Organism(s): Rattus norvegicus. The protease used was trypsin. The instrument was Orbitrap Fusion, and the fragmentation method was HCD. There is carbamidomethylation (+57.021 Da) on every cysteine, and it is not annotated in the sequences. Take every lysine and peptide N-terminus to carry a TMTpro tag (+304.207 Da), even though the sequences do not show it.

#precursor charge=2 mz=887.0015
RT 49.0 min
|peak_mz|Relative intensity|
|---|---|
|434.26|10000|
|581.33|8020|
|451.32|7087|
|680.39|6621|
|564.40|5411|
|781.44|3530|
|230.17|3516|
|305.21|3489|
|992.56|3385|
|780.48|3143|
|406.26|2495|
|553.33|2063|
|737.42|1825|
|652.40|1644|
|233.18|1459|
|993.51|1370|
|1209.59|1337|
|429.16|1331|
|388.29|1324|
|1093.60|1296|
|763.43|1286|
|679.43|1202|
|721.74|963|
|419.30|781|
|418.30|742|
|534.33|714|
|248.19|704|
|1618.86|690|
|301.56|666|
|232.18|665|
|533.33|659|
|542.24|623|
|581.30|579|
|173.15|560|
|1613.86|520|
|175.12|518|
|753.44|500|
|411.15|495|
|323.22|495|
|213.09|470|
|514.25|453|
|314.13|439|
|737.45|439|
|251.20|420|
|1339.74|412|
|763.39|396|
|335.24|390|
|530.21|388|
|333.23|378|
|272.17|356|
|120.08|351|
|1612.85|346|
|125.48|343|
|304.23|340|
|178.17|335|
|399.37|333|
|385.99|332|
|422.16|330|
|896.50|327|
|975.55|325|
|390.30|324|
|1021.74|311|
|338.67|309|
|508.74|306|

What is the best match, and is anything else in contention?
EFVTPDTDIK
Chance of being right: 0.99
Alternatives: none in contention

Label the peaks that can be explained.
F immonium: 120.08
int(PD): 213.09
intact tag: 305.21
int(TPD): 314.13
a1: 406.26
int(PDTD): 429.16
b1: 434.26
y1: 451.32
int(PDTDI): 542.24
a2: 553.33
y2: 564.40
b2: 581.33
a3: 652.40
y3: 679.43
b3: 680.39
a4: 753.44
b4-H2O: 763.43
y4: 780.48
b4: 781.44
y6: 992.56
y7: 1093.60
b8: 1209.59
y9: 1339.74

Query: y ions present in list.
y1, y2, y3, y4, y6, y7 and y9.

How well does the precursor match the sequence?
Using the theoretical m/z of 886.9999, one obtains an error of +1.8 ppm.

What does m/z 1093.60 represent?
m/z 1093.60 corresponds to y7, i.e. the last 7 residues (TPDTDIK), charge 1+.

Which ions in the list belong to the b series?
b1, b2, b3, b4 and b8.